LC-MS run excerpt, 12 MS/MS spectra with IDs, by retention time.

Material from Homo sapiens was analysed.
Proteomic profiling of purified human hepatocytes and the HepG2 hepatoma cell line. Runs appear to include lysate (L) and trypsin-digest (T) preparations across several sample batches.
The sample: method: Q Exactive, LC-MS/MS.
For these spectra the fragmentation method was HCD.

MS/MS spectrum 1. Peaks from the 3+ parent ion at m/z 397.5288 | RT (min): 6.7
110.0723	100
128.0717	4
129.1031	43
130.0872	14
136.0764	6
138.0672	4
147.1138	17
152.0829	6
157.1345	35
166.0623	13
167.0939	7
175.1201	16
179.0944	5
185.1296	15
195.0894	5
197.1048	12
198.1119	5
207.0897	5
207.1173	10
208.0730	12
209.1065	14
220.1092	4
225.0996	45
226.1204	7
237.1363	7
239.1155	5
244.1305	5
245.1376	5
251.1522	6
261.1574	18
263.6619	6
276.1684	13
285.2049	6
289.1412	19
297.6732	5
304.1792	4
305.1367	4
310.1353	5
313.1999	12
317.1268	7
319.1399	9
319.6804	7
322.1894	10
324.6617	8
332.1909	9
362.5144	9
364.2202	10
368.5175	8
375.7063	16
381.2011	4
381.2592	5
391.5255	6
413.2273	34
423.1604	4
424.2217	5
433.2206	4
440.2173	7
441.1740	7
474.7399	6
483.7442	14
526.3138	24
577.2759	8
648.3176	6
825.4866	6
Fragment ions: y1 175.1201, y2 276.1684, y3 413.2273, y3^2 207.1173, y4 526.3138, y4^2 263.6619, y5^2 332.1909, y6^2 375.7063, y7^2 433.2206, y8^2 483.7442, y9^3 368.5175, b2 225.0996, b4 441.1740, y3-H2O^2 198.1119, y8-H2O^2 474.7399, b2-H2O 207.0897, b4-H2O 423.1604, a2 197.1048, p-H2O^3 391.5255, internal HT 239.1155, internal HL 251.1522, immonium H 110.0723
Potential peptides:
1) SHTDSHLHTR (very strong)
Error: +4.8 ppm
Cleavages seen: 9 of 9
Protein match: Aminomethyltransferase, mitochondrial (AMT, P48728)
Protein positions: 64-73
Order not shown by the fragments: none

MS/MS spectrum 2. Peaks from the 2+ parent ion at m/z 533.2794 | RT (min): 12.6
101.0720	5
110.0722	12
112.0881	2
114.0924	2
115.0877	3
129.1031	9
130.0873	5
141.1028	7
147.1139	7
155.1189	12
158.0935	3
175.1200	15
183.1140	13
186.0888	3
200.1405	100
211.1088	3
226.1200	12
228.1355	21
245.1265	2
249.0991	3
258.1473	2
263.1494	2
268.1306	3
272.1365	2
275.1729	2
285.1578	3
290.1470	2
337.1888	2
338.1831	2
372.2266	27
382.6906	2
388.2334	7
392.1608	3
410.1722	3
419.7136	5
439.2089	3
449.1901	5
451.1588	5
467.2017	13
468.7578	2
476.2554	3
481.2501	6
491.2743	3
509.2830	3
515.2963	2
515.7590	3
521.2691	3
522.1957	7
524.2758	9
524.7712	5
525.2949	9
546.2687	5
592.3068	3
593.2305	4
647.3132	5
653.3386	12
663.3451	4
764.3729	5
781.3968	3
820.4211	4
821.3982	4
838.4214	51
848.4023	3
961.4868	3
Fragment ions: y1 147.1139, y2 275.1729, y3 372.2266, y4 509.2830, y6 653.3386, y7 781.3968, y8 838.4214, y8^2 419.7136, y9^2 476.2554, b2 228.1355, b3 285.1578, y1-H2O 129.1031, y1-NH3 130.0873, y2-NH3 258.1473, y4-H2O 491.2743, y5-NH3^2 290.1470, y7-NH3 764.3729, y7-NH3^2 382.6906, y8-H2O 820.4211, y8-NH3 821.3982, b2-NH3 211.1088, b3-NH3 268.1306, a2 200.1405, p-H2O^2 524.2758, p-NH3^2 524.7712, internal GQ-CO 158.0935, internal GQ 186.0888, internal PQ 226.1200, immonium Q 101.0720, immonium H 110.0722
Potential peptides:
1) NIGQGSHPQK (very strong)
Error: +7.4 ppm
Cleavages seen: 8 of 9
Protein match: Filamin-B (FLNB, O75369)
Protein positions: 735-744
Order not shown by the fragments: G5-S6

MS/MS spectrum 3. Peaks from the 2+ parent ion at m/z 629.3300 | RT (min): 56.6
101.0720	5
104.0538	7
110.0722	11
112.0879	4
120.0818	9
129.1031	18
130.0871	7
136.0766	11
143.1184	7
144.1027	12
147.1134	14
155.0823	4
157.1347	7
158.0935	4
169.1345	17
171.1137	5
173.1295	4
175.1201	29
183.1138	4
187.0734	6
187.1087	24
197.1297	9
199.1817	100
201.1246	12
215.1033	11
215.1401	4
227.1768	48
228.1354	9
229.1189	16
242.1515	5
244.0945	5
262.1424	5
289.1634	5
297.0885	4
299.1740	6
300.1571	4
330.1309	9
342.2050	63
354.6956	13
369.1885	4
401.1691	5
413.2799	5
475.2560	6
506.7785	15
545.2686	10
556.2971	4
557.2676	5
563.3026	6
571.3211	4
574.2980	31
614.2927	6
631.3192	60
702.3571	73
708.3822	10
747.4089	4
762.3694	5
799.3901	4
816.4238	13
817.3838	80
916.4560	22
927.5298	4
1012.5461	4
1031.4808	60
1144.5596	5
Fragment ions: y1 175.1201, y2 289.1634, y5 574.2980, y6 631.3192, y7 702.3571, y8 817.3838, y9 916.4560, y10 1031.4808, y11 1144.5596, b2 227.1768, b3 342.2050, b5 556.2971, y1-NH3 158.0935, y5-NH3 557.2676, y6-NH3 614.2927, a2 199.1817, internal GP 155.0823, internal DA 187.0734, internal DV-CO 187.1087, internal LD-CO 201.1246, internal DV 215.1033, internal LD 229.1189, internal DAG 244.0945, internal DVD 330.1309, internal DVDA 401.1691, immonium R-NH3 112.0879
Potential peptides:
1) LLDVDAGPSTNR (very strong)
Error: +7.4 ppm
Cleavages seen: 9 of 11
Protein match: Formimidoyltransferase-cyclodeaminase (FTCD, O95954)
Protein positions: 35-46
Order not shown by the fragments: P8-T10

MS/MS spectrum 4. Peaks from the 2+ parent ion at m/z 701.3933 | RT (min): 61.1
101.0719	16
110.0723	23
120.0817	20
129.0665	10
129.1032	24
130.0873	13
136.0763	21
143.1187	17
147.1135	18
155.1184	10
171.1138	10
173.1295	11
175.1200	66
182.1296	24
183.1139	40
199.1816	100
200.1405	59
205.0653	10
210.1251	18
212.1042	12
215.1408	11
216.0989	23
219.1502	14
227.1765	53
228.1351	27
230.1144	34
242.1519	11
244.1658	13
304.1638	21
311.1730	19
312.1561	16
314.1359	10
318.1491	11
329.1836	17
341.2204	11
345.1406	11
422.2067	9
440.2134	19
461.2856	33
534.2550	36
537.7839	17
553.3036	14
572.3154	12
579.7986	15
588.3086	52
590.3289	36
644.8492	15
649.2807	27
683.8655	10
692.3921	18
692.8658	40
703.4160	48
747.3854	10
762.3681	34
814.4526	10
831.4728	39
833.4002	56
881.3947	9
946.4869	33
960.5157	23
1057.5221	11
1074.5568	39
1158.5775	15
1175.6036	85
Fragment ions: y1 147.1135, y4 461.2856, y5 590.3289, y6 703.4160, y7 831.4728, y8 960.5157, y9 1074.5568, y9^2 537.7839, y10 1175.6036, y10^2 588.3086, y11^2 644.8492, b2 227.1765, y1-H2O 129.1032, y1-NH3 130.0873, y5-H2O 572.3154, y7-NH3 814.4526, y10-NH3 1158.5775, y10-NH3^2 579.7986, b5-H2O 553.3036, a2 199.1816, p-H2O^2 692.3921, internal LT 215.1408, internal TN 216.0989, internal QL 242.1519, internal LTN-H2O 311.1730, internal LTN 329.1836, internal TNE 345.1406, immonium Q 101.0719
Potential peptides:
1) LLTNEQLESARK (very strong)
Error: +6.9 ppm
Cleavages seen: 9 of 11
Protein match: Sideroflexin-1 (SFXN1, Q9H9B4)
Protein positions: 38-49
Order not shown by the fragments: S9-R11

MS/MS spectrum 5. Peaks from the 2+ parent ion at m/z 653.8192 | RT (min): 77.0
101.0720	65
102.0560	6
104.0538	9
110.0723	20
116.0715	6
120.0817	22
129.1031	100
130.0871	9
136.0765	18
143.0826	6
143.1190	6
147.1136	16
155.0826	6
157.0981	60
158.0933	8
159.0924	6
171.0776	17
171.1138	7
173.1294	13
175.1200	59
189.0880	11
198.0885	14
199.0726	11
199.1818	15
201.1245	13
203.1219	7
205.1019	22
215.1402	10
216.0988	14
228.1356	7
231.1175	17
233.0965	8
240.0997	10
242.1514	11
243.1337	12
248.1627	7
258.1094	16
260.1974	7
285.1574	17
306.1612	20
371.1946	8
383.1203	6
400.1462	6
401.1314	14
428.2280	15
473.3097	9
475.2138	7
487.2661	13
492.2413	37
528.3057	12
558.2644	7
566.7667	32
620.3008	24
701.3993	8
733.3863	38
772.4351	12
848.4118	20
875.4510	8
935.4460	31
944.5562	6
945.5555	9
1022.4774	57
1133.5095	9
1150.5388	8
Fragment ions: y1 175.1200, y2 306.1612, y3 492.2413, y4 620.3008, y5 733.3863, y6 848.4118, y7 935.4460, y8 1022.4774, y9 1150.5388, b2 157.0981, b3 285.1574, y1-NH3 158.0933, y3-NH3 475.2138, y9-NH3 1133.5095, y9-H2O^2 566.7667, a2 129.1031, internal QS-H2O 198.0885, internal QS 216.0988, internal VQ 228.1356, internal LQ 242.1514, immonium Q 101.0720, immonium M 104.0538, immonium W 159.0924
Potential peptides:
1) GVQSSDLQWMR (very strong)
Error: +7.9 ppm
Cleavages seen: 9 of 10
Protein match: Mitochondrial inner membrane protein OXA1L (OXA1L, Q15070)
Protein positions: 284-294
Order not shown by the fragments: G1-V2

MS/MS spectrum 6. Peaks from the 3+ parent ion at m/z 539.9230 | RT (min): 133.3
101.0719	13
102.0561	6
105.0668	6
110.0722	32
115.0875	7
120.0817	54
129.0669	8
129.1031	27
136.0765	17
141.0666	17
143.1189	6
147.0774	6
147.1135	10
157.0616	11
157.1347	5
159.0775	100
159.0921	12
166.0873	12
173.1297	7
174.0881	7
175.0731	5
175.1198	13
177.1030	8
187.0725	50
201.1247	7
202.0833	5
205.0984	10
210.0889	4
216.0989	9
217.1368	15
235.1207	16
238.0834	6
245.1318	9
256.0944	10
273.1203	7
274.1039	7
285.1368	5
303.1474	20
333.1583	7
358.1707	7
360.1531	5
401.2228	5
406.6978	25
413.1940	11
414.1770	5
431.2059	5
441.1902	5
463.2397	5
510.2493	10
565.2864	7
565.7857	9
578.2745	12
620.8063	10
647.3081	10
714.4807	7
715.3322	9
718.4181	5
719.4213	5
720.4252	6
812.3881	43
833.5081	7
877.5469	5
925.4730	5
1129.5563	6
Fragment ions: y1 166.0873, y2 303.1474, y3 431.2059, y4 578.2745, y5 715.3322, y5^2 358.1707, y6 812.3881, y6^2 406.6978, y7 925.4730, y7^2 463.2397, y9 1129.5563, y9^2 565.2864, b2 187.0725, b3 274.1039, y2-H2O 285.1368, y3-H2O 413.1940, y3-NH3 414.1770, y10-NH3^2 620.8063, b3-H2O 256.0944, a2 159.0775, internal SS-CO 147.0774, internal SS-H2O 157.0616, internal SS 175.0731, internal GF-CO 177.1030, internal GF 205.0984, internal SQ 216.0989, internal PH 235.1207, internal SQG 273.1203, internal QGF 333.1583, internal SSQG 360.1531, internal PHFQ 510.2493, internal PHFQH 647.3081, immonium Q 101.0719, immonium H 110.0722, immonium F 120.0817, y9^2+i 565.7857
Potential peptides:
1) DASSQGFLPHFQHF (very strong)
Error: +6.2 ppm
Cleavages seen: 10 of 13
Protein match: Cystathionine gamma-lyase (CTH, P32929)
Protein positions: 5-18
Order not shown by the fragments: D1-A2, S4-Q5, G6-F7

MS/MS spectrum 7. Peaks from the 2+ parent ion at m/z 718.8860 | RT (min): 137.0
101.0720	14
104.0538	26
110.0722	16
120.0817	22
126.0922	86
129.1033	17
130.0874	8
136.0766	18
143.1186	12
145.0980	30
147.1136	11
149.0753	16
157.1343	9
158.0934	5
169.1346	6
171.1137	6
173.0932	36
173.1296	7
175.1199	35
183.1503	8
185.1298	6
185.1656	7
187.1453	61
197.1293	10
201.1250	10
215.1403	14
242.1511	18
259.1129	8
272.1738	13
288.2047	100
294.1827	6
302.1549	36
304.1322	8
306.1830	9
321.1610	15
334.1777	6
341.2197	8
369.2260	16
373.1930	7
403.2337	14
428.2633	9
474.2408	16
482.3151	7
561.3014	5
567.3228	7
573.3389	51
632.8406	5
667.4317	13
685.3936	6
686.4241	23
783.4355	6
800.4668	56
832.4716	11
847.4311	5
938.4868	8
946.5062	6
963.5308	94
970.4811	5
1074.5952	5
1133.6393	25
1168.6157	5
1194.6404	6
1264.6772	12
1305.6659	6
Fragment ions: y1 175.1199, y2 288.2047, y3 403.2337, y5 573.3389, y6 686.4241, y7 800.4668, y8 963.5308, y9 1133.6393, y9^2 567.3228, y10 1264.6772, y10^2 632.8406, b2 173.0932, b3 304.1322, b4 474.2408, y1-NH3 158.0934, y7-NH3 783.4355, y8-NH3 946.5062, a2 145.0980, internal LG 171.1137, internal MK(+42.01) 302.1549, internal K(+42.01)Y-CO 306.1830, internal K(+42.01)Y 334.1777, internal AMK(+42.01) 373.1930, immonium M 104.0538, immonium K(ac)-NH3 126.0922, immonium Y 136.0766, immonium K(ac) 143.1186
Potential peptides:
1) TAMK(+42.01)YNLGLDLR (very strong)
Error: +5.6 ppm
Cleavages seen: 9 of 11
Order not shown by the fragments: T1-A2, G8-L9

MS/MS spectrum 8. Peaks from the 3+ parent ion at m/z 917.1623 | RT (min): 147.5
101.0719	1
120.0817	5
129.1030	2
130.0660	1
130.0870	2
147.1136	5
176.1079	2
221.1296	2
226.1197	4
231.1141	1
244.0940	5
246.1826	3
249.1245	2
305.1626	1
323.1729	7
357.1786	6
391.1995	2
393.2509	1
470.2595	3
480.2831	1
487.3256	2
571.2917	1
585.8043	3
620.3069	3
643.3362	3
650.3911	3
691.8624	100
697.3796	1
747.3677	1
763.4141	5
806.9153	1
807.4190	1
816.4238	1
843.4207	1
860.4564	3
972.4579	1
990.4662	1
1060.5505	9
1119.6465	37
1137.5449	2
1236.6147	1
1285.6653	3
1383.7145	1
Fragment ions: y1 147.1136, y2 246.1826, y3 393.2509, y4 480.2831, y6 763.4141, y9 1060.5505, y11 1285.6653, y11^2 643.3362, y12^2 691.8624, y1-H2O 129.1030, y1-NH3 130.0870, y10-H2O^2 585.8043, y14-H2O^2 806.9153, internal FT-CO 221.1296, internal PQ 226.1197, internal FT-H2O 231.1141, internal FT 249.1245, internal PPQ 323.1729, internal PPQPAE 620.3069, immonium Q 101.0719, immonium F 120.0817, y14-H2O^2+i 807.4190
Potential peptides:
1) (+42.01)-FAKPPLGPLRFTPPQPAEPWSFVK (strong)
Error: -5.1 ppm
Cleavages seen: 8 of 23
Protein match: Liver carboxylesterase 1 (CES1, P23141)
Protein positions: 55-78
Order not shown by the fragments: F1-T12, P14-Q15, P16-E18, P19-W20

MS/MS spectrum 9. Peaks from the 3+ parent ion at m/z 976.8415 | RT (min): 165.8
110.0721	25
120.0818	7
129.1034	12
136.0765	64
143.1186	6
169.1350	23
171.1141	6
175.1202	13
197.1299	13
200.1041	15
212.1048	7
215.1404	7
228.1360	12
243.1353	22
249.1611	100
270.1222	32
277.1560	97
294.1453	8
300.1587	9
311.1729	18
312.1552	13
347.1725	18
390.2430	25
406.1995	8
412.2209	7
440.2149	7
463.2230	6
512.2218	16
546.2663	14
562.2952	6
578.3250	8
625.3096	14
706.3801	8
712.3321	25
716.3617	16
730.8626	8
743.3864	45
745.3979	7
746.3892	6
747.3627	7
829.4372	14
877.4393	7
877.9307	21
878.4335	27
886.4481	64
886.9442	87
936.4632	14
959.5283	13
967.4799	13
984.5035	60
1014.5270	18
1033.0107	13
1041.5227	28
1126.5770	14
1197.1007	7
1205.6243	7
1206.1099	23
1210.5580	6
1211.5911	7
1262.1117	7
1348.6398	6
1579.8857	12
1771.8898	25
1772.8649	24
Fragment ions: y2 270.1222, y4 512.2218, y5 625.3096, y6 712.3321, y10 1210.5580, y12^2 730.8626, y15 1771.8898, y15^2 886.4481, y17^2 984.5035, y18^2 1041.5227, y20^2 1126.5770, y22^2 1205.6243, b2 277.1560, b3 390.2430, y8-NH3 936.4632, y15-H2O^2 877.4393, y15-NH3^2 877.9307, y18-NH3^2 1033.0107, y22-NH3^2 1197.1007, b7-H2O 716.3617, b8-H2O 829.4372, a2 249.1611, internal GI-CO 143.1186, internal PV-CO 169.1350, internal GI 171.1141, internal PV 197.1299, internal NP 212.1048, internal LE-CO 215.1404, internal IN 228.1360, internal LE 243.1353, internal LEG 300.1587, internal NPV 311.1729, internal PVD 312.1552, internal YLE 406.1995, internal YLEG 463.2230, immonium H 110.0721, immonium Y 136.0765, y15-NH3^2+i 878.4335, y15^2+i 886.9442
Potential peptides:
1) LYLEGTGINPVPVDLHEQQLSLNQHN (very strong)
Error: +8.5 ppm
Cleavages seen: 13 of 25
Protein match: NAD kinase 2, mitochondrial (NADK2, Q4G0N4)
Protein positions: 224-249
Order not shown by the fragments: L1-Y2, G5-T6, G7-I8, P10-V11, P12-D14, L15-H16, E17-L20, N23-Q24, H25-N26

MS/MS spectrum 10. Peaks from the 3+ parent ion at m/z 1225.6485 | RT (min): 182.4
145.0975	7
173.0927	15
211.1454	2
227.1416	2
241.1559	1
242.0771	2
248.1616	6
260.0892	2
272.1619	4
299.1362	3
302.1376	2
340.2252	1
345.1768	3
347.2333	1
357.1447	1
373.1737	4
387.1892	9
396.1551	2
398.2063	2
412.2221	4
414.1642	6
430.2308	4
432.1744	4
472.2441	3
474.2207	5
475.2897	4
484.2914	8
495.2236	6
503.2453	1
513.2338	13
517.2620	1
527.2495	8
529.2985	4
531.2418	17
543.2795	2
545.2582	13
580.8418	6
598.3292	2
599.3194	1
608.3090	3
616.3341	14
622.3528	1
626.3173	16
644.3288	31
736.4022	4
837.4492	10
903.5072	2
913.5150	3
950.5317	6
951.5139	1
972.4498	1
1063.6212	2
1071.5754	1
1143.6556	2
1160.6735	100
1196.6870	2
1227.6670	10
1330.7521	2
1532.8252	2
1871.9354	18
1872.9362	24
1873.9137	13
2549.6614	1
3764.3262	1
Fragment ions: y2 248.1616, y3 347.2333, y4 475.2897, y5 622.3528, y6 736.4022, y7 837.4492, y8 950.5317, y9 1063.6212, y10 1160.6735, y10^2 580.8418, y14 1532.8252, b15 1871.9354, y10-NH3 1143.6556, b9-NH3^2 527.2495, internal DSG-H2O 242.0771, internal DSG 260.0892, internal TAV 272.1619, internal VDS 302.1376, internal AVDS 373.1737, internal TAVD 387.1892, b15+i 1872.9362
Potential peptides:
1) NNNTKFVHDNYVIRRTAVDSGIPLLTNFQVTK (strong)
Error: -2.5 ppm
Cleavages seen: 11 of 31
Protein match: Carbamoyl-phosphate synthase [ammonia], mitochondrial (CPS1, P31327)
Protein positions: 1440-1471
Order not shown by the fragments: N1-R15, T16-V18, D19-I22, T31-K32

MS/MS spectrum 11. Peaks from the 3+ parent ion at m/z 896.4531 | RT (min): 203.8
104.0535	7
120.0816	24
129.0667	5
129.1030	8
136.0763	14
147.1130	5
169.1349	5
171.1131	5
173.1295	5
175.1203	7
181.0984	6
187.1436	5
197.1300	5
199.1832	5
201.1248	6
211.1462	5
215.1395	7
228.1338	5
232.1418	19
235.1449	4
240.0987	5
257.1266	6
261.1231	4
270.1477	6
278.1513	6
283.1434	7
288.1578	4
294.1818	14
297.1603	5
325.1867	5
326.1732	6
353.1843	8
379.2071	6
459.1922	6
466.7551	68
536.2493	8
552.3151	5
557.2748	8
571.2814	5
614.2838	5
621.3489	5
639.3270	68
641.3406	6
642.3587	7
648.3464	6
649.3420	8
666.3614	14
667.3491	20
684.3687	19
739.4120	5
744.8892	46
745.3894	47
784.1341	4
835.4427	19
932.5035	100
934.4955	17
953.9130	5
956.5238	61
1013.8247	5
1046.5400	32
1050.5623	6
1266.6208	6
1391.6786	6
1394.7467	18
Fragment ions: y1 175.1203, y2 232.1418, y3 379.2071, y5 639.3270, y7 835.4427, y8 932.5035, y8^2 466.7551, y9 1046.5400, y13^2 744.8892, b2 257.1266, b5 571.2814, b6 684.3687, b2-NH3 240.0987, b3-NH3 353.1843, b6-H2O 666.3614, b6-NH3 667.3491, internal PV-CO 169.1349, internal SL-CO 173.1295, internal PV 197.1300, internal SL 201.1248, internal LP 211.1462, internal LN 228.1338, internal PY 261.1231, internal PPV 294.1818, internal PTME 459.1922, internal PPTFN 557.2748, immonium M 104.0535, immonium F 120.0816, immonium Y 136.0763, y13^2+i 745.3894
Potential peptides:
1) QQLNSLPTMEGPPTFNPPVPYFGR (strong)
Error: +6.0 ppm
Cleavages seen: 11 of 23
Protein match: Galectin-4 (LGALS4, P56470)
Protein positions: 174-197
Order not shown by the fragments: L3-S5, P7-G11, P12-F15, P18-V19, P20-Y21

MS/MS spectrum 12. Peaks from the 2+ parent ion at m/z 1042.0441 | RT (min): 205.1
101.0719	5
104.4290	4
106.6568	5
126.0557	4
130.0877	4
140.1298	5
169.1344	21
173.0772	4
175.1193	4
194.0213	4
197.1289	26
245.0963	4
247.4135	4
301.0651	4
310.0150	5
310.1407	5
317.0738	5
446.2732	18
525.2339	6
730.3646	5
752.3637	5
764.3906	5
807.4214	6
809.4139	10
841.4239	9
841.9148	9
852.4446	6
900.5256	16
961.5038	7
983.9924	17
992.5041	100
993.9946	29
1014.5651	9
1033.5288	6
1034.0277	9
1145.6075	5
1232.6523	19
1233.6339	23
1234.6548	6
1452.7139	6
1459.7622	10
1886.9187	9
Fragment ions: y1 175.1193, y4 446.2732, y8 900.5256, y9 1014.5651, y10 1145.6075, y11 1232.6523, y13 1459.7622, y17 1886.9187, y18^2 992.5041, b2 197.1289, y18-NH3^2 983.9924, a2 169.1344, p-NH3^2 1033.5288, internal PPD 310.1407, immonium Q 101.0719, p-NH3^2+i 1034.0277
Potential peptides:
1) VPPDSQNLSMNPMLLLTGR (very strong)
Error: +6.5 ppm
Cleavages seen: 9 of 18
Protein match: Alcohol dehydrogenase 1A (ADH1A, P07327)
Protein positions: 295-313
Order not shown by the fragments: P3-Q6, N7-L8, P12-L15, L16-G18